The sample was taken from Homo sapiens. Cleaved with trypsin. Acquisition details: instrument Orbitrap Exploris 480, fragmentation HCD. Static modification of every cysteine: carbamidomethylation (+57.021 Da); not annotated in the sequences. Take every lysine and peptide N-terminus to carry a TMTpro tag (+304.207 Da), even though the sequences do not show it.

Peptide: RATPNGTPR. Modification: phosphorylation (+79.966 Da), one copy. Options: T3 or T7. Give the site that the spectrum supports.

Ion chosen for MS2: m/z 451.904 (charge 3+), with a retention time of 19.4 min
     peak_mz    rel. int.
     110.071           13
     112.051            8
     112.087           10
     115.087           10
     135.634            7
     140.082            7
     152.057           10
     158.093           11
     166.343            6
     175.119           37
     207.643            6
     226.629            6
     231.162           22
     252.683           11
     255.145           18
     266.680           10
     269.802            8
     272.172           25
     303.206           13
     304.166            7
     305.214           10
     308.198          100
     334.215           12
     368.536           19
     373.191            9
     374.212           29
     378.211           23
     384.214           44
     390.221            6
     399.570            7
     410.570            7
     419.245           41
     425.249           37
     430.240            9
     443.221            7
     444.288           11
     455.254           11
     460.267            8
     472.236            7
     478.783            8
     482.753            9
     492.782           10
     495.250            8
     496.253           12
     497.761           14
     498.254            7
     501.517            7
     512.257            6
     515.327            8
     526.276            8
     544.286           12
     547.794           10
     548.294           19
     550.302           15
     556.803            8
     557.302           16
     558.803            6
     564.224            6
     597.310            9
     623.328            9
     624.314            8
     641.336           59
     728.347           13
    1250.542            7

Site: T3. Peptide: RAT[Phospho]PNGTPR. The assignment to T3 agrees with y4 at 430.240, y5 at 544.286 and y6 at 641.336, while the assignment to T7 does not.

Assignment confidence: 99%
Marked peaks: 308.198 -> b3-H3PO4^2 | 641.336 -> y6 | 419.245 -> parent-H3PO4^3 | 175.119 -> y1 | 272.172 -> y2 | 231.162 -> b1^2 | 255.145 -> y2-NH3 | 544.286 -> y5 | 158.093 -> y1-NH3 | 112.087 -> Imm-R-NH3 | 492.782 -> b7-H3PO4^2 | 266.680 -> b2^2 | 305.214 -> tag ion | 430.240 -> y4 | 623.328 -> y6-H2O | 526.276 -> y5-H2O | 624.314 -> y6-NH3 | 515.327 -> b2-NH3